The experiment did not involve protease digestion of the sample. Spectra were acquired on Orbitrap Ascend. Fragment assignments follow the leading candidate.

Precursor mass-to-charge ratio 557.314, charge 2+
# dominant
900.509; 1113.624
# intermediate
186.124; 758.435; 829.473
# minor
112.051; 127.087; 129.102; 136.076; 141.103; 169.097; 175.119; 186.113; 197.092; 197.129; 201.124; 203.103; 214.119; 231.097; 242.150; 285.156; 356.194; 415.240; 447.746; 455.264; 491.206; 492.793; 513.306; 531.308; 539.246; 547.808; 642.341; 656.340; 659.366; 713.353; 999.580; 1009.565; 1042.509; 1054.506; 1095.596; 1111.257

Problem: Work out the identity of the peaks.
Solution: 175.12 is y1 +R, 531.31 is y4 +PMK, 659.37 is y5 +Q, 758.44 is y6 +V, 829.47 is y7 +A, 415.24 is y7 2+, 900.51 is y8 +A, 999.58 is y9 +V, 214.12 is b2 +NV, 285.16 is b3 +A, 356.19 is b4 +A, 455.26 is b5 +V, 642.34 is y5-NH3, 197.09 is b2-NH3, 186.12 is a2, 1113.62 is prec, 242.15 is int(VAA)

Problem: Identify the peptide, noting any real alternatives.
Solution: NVAAVQPMKR
Est. probability: 0.99